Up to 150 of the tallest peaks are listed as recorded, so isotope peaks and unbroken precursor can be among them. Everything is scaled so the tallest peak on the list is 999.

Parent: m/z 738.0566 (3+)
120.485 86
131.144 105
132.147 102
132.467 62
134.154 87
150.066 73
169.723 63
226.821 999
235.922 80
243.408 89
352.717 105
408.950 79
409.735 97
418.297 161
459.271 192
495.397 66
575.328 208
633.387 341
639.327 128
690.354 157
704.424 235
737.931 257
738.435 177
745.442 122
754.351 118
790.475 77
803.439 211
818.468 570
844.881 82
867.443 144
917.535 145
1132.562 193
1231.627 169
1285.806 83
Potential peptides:
1. (+304.21)-LTNANVVDDVIDFM(+15.99)LGR	very high
PTMs: a TMTpro tag on the N-terminus and oxidation on M14 | Chemical formula: C90[13C]7H159N23[15N]2O31S | Calculated monoisotopic mass: 2211.1530 Da | Precursor mass error: -2.3 ppm | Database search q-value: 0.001 | Observed mass: 2211.148 Da
Ion assignments: 131.144 -> tag reporter; 132.147 -> tag reporter; 134.154 -> tag reporter; 418.297 -> b1; 575.328 -> y5-CH4SO; 633.387 -> b3; 639.327 -> y5; 690.354 -> y6-CH4SO; 704.424 -> b4; 754.351 -> y6; 790.475 -> a5; 803.439 -> y7-CH4SO; 818.468 -> b5; 867.443 -> y7; 917.535 -> b6; 1132.562 -> y10-CH4SO; 1231.627 -> y11-CH4SO

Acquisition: Proteolysis: trypsin. The experiment used Orbitrap Fusion Lumos as its mass spectrometer.